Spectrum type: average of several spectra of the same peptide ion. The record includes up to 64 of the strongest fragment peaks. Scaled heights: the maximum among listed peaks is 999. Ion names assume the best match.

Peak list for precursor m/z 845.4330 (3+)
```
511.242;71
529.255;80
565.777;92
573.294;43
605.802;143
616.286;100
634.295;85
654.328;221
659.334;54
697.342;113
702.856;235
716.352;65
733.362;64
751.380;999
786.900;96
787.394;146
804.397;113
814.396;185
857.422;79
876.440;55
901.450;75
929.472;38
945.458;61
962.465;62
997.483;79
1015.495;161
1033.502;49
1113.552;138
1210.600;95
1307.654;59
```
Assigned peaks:
y7	659.334
y9 +GA	787.394
y11 +AA	929.472
y13 +PS	1113.552
y14 +P	1210.600
y14^2+	605.802
y15 +P	1307.654
y15^2+	654.328
y16^2+ +P	702.856
y17^2+ +P	751.380
y18^2+ +A	786.900
y21^2+ +AAS	901.450
b7	634.295
b8 +V	733.362
b9 +A	804.397
b11 +AS	962.465
b12 +A	1033.502
b6-H2O	529.255
b7-H2O	616.286
b10-H2O	857.422
b12-H2O	1015.495
int(PPPPPS)	573.294
Likeliest peptide: SVTSTASVAASAPPPPPSAAGAAAVGADR - probable, 90%
Modifications: none
Molecular formula: C107H176N32O39

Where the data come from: The biological source of the sample is Zea mays. For these spectra the fragmentation method was CID.